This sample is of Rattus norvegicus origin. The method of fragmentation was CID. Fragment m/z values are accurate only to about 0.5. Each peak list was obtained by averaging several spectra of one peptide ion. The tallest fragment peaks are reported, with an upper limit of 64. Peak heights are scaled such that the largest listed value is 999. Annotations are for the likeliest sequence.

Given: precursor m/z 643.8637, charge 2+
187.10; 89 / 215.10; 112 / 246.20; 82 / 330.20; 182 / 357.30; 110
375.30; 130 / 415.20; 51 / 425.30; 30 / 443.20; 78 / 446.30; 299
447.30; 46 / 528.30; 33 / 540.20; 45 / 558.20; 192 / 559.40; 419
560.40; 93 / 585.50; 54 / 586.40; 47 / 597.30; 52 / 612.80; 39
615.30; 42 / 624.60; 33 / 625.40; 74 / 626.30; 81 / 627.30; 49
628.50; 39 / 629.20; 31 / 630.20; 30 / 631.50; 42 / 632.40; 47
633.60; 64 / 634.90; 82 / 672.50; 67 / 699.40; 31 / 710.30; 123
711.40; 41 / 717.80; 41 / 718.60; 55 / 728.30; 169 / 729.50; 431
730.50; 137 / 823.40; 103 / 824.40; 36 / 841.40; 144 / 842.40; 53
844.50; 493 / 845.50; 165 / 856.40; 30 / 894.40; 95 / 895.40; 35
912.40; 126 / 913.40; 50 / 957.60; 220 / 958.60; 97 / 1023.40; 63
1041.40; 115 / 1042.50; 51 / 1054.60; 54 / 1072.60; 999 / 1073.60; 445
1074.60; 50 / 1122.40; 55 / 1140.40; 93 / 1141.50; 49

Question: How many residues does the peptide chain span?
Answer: Residues: 12.

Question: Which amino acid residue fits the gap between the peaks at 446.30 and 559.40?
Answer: A difference of 113.10 is observed; it matches leucine or isoleucine (L/I), residue mass 113.08.

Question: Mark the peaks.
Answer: 246.20 is y2 +VK, 375.30 is y3 +E, 446.30 is y4 +A, 559.40 is y5 +I, 672.50 is y6 +I, 729.50 is y7 +G, 844.50 is y8 +D, 957.60 is y9 +L, 1072.60 is y10 +D, 215.10 is b2 +TL, 330.20 is b3 +D, 443.20 is b4 +L, 558.20 is b5 +D, 615.30 is b6 +G, 728.30 is b7 +I, 841.40 is b8 +I, 912.40 is b9 +A, 357.30 is y3-H2O, 1054.60 is y10-H2O, 425.30 is b4-H2O, 540.20 is b5-H2O, 597.30 is b6-H2O, 710.30 is b7-H2O, 823.40 is b8-H2O, 187.10 is a2, 415.20 is a4, 634.90 is precursor-H2O^2+, 447.30 is y4 isotope, 560.40 is y5 isotope, 730.50 is y7 isotope, 824.40 is b8-H2O isotope, 842.40 is b8 isotope, 845.50 is y8 isotope, 913.40 is b9 isotope, 958.60 is y9 isotope, 1073.60 is y10 isotope

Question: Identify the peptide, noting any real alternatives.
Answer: TLDLDGIIAEVK, probability 0.99

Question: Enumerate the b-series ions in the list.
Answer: b2, b3, b4, b5, b6, b7, b8 and b9.

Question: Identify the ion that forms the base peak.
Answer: The m/z 1072.60 peak is y10, meaning the last 10 residues (DLDGIIAEVK), charge 1+.

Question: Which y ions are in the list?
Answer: y2, y3, y4, y5, y6, y7, y8, y9 and y10.